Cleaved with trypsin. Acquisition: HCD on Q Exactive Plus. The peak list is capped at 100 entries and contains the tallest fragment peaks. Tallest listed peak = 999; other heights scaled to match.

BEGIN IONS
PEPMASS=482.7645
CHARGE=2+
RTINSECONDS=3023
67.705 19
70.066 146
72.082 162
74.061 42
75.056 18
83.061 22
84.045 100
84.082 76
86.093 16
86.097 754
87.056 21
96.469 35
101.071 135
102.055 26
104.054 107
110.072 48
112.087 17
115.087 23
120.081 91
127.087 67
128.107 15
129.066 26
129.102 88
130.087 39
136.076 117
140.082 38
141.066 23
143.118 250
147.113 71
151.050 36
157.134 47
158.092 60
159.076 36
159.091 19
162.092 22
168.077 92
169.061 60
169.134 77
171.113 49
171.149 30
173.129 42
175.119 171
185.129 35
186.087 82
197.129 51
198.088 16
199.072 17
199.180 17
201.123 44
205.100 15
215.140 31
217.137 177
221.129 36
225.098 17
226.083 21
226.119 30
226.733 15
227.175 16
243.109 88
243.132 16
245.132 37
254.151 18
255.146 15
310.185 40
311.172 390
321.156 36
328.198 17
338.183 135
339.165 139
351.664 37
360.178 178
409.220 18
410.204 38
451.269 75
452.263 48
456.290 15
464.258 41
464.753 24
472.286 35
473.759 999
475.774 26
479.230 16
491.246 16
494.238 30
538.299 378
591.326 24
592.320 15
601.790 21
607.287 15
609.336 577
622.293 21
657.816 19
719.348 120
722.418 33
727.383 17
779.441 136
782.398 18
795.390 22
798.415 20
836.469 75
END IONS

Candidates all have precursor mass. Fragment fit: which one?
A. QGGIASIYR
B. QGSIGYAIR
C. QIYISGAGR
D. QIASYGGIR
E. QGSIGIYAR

A (QGGIASIYR).

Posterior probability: 99%
Fragment ions: 473.759: precursor-H2O^2+, 86.097: immonium L/I, 609.336: y5, 538.299: y4, 143.118: internal GI-CO, 175.119: y1, 339.165: b4-NH3, 779.441: y7, 101.071: a1, 338.183: y2, 136.076: immonium Y, 84.045: immonium Q-NH3, 168.077: b2-H2O, 243.109: b3, 186.087: b2, 836.469: y8, 451.269: y3, 169.061: b2-NH3, 158.092: a2, 171.113: internal GI, 157.134: internal IA-CO, 201.123: internal SI, 173.129: internal SI-CO, 410.204: b5-NH3, 321.156: y2-NH3, 159.076: internal AS, 185.129: internal IA, 722.418: y6, 591.326: y5-H2O, 141.066: internal AS-H2O, 226.083: b3-NH3, 409.220: b5-H2O, 112.087: immonium R-NH3, 225.098: b3-H2O